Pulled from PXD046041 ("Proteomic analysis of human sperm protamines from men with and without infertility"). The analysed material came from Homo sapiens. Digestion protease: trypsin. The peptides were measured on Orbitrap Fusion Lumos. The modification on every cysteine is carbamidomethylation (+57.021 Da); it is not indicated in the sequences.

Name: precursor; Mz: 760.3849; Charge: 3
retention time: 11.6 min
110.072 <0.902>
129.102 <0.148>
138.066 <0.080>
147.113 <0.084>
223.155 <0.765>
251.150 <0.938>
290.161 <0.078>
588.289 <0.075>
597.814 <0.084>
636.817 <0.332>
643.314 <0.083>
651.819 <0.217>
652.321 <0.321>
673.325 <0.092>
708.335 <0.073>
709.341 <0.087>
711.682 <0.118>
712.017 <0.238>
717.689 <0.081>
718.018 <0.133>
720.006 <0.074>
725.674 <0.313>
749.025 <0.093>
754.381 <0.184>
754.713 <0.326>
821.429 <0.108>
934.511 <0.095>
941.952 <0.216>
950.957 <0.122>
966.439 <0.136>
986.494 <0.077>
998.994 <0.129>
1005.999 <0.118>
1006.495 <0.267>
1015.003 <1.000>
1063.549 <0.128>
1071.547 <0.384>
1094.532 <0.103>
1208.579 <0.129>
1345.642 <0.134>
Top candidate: HLGGSQQLLHNKQEGRD(-18.01)HDK - 40%; or HLGGSQQLLHNKQEGRDHD(-18.01)K - 40%
Protein match: Semenogelin-1 (SEMG1, P04279)
Protein positions: 99-118
Taxon: Homo sapiens
Measured neutral mass: 2278.133 Da
Peak identities under the best match:
H immonium	110.072
y1-H2O+	129.102
y1+	147.113
a2+	223.155
b2+	251.150
b3-H2O+	290.161
y5+	652.321
y11++	673.325
b7+	708.335
y6+	709.341
parent-H2O+++	754.381
parent-NH3+++	754.713
b8+	821.429
b9+	934.511
y8+	966.439
y17++	986.494
y18-H2O++	1005.999
y18-NH3++	1006.495
y18++	1015.003
y19++	1071.547
y9+	1094.532
y10+	1208.579
y11+	1345.642